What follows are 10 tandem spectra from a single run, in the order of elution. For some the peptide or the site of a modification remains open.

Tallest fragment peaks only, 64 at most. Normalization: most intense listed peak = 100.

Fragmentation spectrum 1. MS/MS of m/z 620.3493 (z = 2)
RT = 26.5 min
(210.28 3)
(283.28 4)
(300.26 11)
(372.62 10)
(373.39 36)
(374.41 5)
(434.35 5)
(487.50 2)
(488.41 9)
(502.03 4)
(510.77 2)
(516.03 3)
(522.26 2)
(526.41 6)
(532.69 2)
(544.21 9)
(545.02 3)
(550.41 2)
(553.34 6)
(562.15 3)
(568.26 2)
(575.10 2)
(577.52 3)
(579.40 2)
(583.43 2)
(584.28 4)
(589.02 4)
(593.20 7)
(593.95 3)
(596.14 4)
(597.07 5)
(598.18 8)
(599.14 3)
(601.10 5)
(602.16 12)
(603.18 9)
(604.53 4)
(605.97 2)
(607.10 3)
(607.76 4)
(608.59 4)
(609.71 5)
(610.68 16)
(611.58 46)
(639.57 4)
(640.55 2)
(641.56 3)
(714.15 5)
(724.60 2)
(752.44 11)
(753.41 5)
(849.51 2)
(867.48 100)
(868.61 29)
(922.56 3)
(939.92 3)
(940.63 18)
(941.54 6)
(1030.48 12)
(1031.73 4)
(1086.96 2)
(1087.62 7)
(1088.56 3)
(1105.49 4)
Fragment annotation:
mz,ion
210.28,y2 +GK(+6.02)
373.39,y3 +Y
488.41,y4 +D
940.63,y8
300.26,b2 +HR(+6.02)
526.41,b4 +PE
639.57,b5 +L
752.44,b6 +I
867.48,b7 +D
1030.48,b8 +Y
1087.62,b9 +G
544.21,b9²⁺
583.43,y5-H2O
584.28,y5-NH3
922.56,y8-H2O
283.28,b2-NH3
849.51,b7-H2O
611.58,p-H2O²⁺
374.41,y3 M+1
753.41,b6 M+1
868.61,b7 M+1
941.54,y8 M+1
1088.56,b9 M+1
Top candidate: HR(+6.02)PELIDYGK(+6.02) (99%)

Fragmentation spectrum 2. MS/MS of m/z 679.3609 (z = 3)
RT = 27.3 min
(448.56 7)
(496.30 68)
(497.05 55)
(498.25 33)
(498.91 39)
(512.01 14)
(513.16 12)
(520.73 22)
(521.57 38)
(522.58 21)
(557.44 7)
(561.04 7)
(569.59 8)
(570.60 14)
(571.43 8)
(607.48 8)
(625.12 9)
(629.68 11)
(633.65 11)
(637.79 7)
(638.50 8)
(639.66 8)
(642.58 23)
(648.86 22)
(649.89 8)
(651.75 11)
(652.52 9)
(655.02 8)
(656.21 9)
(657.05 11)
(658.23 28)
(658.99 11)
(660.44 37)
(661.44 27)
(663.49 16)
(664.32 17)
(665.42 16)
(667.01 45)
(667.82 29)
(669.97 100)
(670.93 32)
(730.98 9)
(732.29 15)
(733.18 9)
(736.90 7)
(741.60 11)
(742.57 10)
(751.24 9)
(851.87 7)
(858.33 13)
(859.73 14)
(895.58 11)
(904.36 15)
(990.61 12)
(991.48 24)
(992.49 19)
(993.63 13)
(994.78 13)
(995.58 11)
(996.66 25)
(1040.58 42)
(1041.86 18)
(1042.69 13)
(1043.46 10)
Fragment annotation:
mz,ion
996.66,y10
498.91,y10²⁺
741.60,b8
1040.58,b11 +NGQ
569.59,b12²⁺ +P
730.98,b15²⁺ +PPE
Top candidate: HAPPPAAVNGQPPPEPSAPAK(+6.02) (25%)

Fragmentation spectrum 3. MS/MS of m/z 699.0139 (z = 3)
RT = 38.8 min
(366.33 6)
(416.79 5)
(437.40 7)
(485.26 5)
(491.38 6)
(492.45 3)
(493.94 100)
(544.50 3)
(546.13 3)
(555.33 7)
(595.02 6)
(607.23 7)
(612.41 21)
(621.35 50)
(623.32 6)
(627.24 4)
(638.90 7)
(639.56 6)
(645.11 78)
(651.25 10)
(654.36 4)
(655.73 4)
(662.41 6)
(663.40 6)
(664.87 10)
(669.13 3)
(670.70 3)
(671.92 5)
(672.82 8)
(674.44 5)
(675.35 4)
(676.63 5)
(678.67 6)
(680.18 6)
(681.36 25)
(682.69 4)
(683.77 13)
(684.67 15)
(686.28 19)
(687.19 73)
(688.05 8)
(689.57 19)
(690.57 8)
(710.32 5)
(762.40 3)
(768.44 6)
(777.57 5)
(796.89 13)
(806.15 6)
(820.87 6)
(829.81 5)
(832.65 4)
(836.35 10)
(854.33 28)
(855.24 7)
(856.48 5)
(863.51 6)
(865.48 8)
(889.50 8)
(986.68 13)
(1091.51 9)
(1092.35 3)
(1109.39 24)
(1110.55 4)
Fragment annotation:
mz,ion
366.33,y3 +GQR(+6.02)
437.40,y4 +A
607.23,y6 +GI
889.50,y9 +GPQ
986.68,y10 +P
493.94,y10²⁺
621.35,y13²⁺ +PGT
664.87,y14²⁺ +S
777.57,y17²⁺ +PAG
806.15,y18²⁺ +G
863.51,y19²⁺ +D
485.26,b6
710.32,b9 +GPA
854.33,b11 +GS
1109.39,b14 +PGT
865.48,b21²⁺
612.41,y13-H2O²⁺
796.89,y18-H2O²⁺
836.35,b11-H2O
1091.51,b14-H2O
855.24,b11 M+1
1092.35,b14-H2O M+1
1110.55,b14 M+1
Top candidate: GSPGADGPAGSPGTPGPQGIAGQR(+6.02) (99%)

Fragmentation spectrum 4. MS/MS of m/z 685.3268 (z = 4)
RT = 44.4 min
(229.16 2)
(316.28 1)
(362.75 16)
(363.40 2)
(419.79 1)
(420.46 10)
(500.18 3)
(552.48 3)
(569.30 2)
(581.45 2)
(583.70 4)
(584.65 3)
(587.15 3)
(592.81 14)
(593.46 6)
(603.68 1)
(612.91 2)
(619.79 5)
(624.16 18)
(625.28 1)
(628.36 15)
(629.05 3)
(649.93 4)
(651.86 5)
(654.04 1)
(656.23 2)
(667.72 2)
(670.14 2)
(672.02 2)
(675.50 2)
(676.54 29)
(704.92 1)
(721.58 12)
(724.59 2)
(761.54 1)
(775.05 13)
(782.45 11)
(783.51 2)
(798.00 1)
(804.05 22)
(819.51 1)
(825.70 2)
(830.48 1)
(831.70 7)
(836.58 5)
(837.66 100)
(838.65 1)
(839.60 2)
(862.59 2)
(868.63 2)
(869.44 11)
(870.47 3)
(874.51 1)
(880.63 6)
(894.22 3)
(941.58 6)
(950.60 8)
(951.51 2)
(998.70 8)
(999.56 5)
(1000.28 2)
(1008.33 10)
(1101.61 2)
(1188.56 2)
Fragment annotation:
mz,ion
724.59,y7
362.75,y7²⁺
420.46,y8²⁺ +D
676.54,y12²⁺
894.22,y17²⁺
721.58,y20³⁺ +SQC(+57.02)
775.05,y21³⁺ +C(+57.02)
804.05,y22³⁺ +S
837.66,y23³⁺ +T
880.63,y24³⁺ +E
950.60,b17²⁺
1008.33,b18²⁺ +D
552.48,y5-H2O
941.58,b17-H2O²⁺
Top candidate: VETSC(+57.02)SQC(+57.02)GAHLGHIFDDGPR(+6.02)PTGK(+6.02) (99%)

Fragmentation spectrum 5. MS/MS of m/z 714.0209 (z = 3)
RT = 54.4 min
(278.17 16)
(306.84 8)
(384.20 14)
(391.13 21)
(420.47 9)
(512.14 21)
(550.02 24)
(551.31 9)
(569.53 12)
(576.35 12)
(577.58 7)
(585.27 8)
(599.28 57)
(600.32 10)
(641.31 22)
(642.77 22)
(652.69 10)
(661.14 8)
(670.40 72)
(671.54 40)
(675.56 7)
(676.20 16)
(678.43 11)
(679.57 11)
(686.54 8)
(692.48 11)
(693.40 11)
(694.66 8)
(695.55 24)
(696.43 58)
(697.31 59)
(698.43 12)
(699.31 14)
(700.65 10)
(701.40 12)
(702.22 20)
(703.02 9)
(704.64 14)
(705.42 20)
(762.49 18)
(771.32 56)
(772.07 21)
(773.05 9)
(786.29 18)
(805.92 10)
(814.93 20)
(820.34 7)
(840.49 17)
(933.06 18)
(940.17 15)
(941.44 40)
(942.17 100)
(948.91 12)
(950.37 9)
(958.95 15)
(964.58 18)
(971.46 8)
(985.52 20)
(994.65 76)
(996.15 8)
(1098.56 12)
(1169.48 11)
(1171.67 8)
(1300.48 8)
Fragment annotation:
mz,ion
384.20,y3 +C(+57.02)AK(+6.02)
512.14,y4 +Q
599.28,y5 +S
840.49,y7 +QL
971.46,y8 +M
786.29,y14²⁺
942.17,y17²⁺ +PTI
697.31,b7
1098.56,b11
550.02,b11²⁺
1169.48,b12 +A
585.27,b12²⁺
1300.48,b13 +M
771.32,b15²⁺ +QL
814.93,b16²⁺ +S
958.95,b18²⁺ +QC(+57.02)
994.65,b19²⁺ +A
551.31,b6-H2O
576.35,b12-H2O²⁺
762.49,b15-H2O²⁺
805.92,b16-H2O²⁺
985.52,b19-H2O²⁺
600.32,y5 M+1
698.43,b7 M+1
Top candidate: ASVPTIQDQASAMQLSQC(+57.02)AK(+6.02) (99%)

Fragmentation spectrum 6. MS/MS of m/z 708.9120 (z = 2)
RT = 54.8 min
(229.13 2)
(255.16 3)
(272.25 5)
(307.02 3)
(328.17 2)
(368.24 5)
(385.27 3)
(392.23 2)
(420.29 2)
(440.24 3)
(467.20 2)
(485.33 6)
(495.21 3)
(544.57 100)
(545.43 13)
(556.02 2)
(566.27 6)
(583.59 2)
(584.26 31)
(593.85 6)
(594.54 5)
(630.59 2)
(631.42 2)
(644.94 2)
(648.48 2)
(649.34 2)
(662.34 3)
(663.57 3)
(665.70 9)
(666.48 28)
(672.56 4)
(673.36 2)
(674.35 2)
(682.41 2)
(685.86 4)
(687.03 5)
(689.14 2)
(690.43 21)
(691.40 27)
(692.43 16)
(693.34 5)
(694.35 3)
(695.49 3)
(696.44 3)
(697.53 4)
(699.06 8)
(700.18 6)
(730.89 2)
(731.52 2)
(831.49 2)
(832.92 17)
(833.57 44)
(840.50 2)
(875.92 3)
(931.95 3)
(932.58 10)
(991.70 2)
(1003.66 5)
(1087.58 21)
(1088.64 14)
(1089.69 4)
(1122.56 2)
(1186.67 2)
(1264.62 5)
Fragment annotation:
mz,ion
833.57,y8
932.58,y9 +V
1003.66,y10 +A
485.33,b6
584.26,b7 +V
1264.62,b14
467.20,b6-H2O
566.27,b7-H2O
Top candidate: GAVDAAVPTNIIAAK(+6.02) (99%)

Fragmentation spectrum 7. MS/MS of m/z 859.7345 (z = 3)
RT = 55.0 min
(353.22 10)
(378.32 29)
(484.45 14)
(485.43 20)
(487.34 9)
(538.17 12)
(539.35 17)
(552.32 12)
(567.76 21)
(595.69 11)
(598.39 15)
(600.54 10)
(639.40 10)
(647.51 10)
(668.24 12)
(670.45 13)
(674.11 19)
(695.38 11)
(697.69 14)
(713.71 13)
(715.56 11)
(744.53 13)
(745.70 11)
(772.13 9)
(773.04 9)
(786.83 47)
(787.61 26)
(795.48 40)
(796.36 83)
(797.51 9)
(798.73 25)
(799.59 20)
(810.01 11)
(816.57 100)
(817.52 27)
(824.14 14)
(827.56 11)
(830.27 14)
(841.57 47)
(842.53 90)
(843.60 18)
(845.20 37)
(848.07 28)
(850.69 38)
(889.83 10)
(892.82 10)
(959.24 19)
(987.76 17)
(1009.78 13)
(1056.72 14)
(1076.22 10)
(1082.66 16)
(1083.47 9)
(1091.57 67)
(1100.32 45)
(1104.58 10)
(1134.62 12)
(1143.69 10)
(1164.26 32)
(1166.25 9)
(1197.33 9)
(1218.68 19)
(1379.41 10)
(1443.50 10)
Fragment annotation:
mz,ion
378.32,y3 +PQK(+6.02)
987.76,y9
1134.62,y10 +F
697.69,y12²⁺ +C(+57.02)V
668.24,b5
1443.50,b12
795.48,b13²⁺ +F
959.24,b16²⁺ +PTQ
1100.32,b19²⁺ +PSV
786.83,b13-H2O²⁺
1091.57,b19-H2O²⁺
Top candidate: VYC(+57.02)NMETGQTC(+57.02)VFPTQPSVPQK(+6.02) (80%)

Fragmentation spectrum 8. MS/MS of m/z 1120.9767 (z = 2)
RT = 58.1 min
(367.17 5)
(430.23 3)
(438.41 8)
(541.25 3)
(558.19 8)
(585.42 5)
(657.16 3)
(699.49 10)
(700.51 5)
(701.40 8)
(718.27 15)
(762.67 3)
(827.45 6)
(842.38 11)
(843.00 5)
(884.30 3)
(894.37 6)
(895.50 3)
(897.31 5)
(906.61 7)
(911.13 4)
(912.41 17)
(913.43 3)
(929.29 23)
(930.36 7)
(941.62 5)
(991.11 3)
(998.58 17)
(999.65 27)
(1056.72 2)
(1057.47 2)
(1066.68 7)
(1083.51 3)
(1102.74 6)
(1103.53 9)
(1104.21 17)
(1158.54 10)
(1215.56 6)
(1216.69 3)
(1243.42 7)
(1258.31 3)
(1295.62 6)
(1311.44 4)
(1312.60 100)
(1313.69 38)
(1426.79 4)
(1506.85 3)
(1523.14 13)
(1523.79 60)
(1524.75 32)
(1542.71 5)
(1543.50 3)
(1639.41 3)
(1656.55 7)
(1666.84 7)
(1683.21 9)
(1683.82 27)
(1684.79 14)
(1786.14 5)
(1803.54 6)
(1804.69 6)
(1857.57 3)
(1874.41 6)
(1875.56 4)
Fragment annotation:
mz,ion
367.17,y2 +WR(+6.02)
438.41,y3 +A
585.42,y4 +F
699.49,y5 +N
827.45,y6 +Q
941.62,y7 +N
998.58,y8 +G
1158.54,y9 +C(+57.02)
1312.60,y11 +PG
1426.79,y12 +N
1523.79,y13 +P
1683.82,y14 +C(+57.02)
842.38,y14²⁺
906.61,y15²⁺ +Q
999.65,y16²⁺ +W
430.23,b4
558.19,b5 +Q
718.27,b6 +C(+57.02)
929.29,b8 +PN
1083.51,b10 +PG
1243.42,b11 +C(+57.02)
1542.71,b14 +GNQ
1656.55,b15 +N
1803.54,b16 +F
1295.62,y11-NH3
1666.84,y14-NH3
541.25,b5-NH3
701.40,b6-NH3
912.41,b8-NH3
700.51,y5 M+1
913.43,b8-NH3 M+1
930.36,b8 M+1
1313.69,y11 M+1
1524.75,y13 M+1
1684.79,y14 M+1
1804.69,b16 M+1
Top candidate: AGDWQC(+57.02)PNPGC(+57.02)GNQNFAWR(+6.02) (99%)

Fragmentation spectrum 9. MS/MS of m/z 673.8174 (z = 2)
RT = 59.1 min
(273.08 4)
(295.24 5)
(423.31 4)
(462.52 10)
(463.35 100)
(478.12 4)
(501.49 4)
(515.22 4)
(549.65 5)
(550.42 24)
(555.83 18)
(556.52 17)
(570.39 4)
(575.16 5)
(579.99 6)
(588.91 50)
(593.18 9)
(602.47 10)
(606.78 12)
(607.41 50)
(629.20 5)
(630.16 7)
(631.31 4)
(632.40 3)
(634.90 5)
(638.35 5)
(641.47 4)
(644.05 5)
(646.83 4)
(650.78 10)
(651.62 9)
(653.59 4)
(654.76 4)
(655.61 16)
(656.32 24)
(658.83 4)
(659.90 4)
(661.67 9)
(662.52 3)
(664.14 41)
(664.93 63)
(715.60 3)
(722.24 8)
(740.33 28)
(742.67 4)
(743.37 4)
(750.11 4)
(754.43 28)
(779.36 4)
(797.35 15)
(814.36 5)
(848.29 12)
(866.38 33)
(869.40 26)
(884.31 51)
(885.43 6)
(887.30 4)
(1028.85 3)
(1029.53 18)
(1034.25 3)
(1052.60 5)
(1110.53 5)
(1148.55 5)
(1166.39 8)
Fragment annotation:
mz,ion
295.24,y2 +NR(+6.02)
463.35,y4 +PA
550.42,y5 +S
607.41,y6 +G
754.43,y7 +F
869.40,y8 +D
1029.53,y9 +C(+57.02)
515.22,y9²⁺
588.91,y10²⁺ +F
478.12,b4
593.18,b5 +D
740.33,b6 +F
797.35,b7 +G
884.31,b8 +S
1052.60,b10 +PA
1166.39,b11 +N
575.16,b5-H2O
722.24,b6-H2O
779.36,b7-H2O
866.38,b8-H2O
1148.55,b11-H2O
664.93,p-H2O²⁺
885.43,b8 M+1
Top candidate: GLFC(+57.02)DFGSPANR(+6.02) (99%)

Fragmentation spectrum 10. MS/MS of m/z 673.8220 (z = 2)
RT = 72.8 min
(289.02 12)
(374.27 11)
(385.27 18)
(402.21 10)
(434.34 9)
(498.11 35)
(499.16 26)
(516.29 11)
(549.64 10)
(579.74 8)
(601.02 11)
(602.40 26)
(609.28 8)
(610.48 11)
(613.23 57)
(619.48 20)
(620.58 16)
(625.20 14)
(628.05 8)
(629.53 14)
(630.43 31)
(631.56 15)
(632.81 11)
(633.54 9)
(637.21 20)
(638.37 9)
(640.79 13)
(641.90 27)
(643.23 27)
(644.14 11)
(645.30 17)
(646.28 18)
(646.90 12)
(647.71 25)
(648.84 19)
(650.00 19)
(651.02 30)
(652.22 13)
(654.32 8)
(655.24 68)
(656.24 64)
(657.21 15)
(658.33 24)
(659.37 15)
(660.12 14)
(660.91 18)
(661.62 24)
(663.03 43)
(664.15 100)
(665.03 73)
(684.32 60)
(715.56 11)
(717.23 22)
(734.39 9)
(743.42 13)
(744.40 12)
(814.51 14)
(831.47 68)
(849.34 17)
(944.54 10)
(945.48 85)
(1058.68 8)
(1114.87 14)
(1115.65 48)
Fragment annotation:
mz,ion
385.27,y3 +M(+15.99)GR(+6.02)
498.11,y4 +L
613.23,y5 +D
684.32,y6 +A
831.47,y7 +F
945.48,y8 +N
1058.68,y9 +L
1115.65,y10 +G
289.02,b3 +AC(+57.02)G
402.21,b4 +L
516.29,b5 +N
663.03,b6 +F
734.39,b7 +A
849.34,b8 +D
645.30,b6-H2O
646.28,b6-NH3
717.23,b7-NH3
374.27,a4
Top candidate: AC(+57.02)GLNFADLM(+15.99)GR(+6.02) (99%)

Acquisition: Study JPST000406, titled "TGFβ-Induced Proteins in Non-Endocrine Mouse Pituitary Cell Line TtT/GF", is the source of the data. Organism: Mus musculus. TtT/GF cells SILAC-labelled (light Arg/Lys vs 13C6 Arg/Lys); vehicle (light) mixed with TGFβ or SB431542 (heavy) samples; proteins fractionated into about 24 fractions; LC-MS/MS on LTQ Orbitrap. Conditions of this sample: strain: TtT/GF; material: cultured cells; silac mix: vehicle (light) and TGFβ (heavy); fraction: fraction 13. The peptides come from proteins digested with trypsin. Spectra from LTQ Orbitrap. Expect fragment mass errors of up to 0.5 m/z.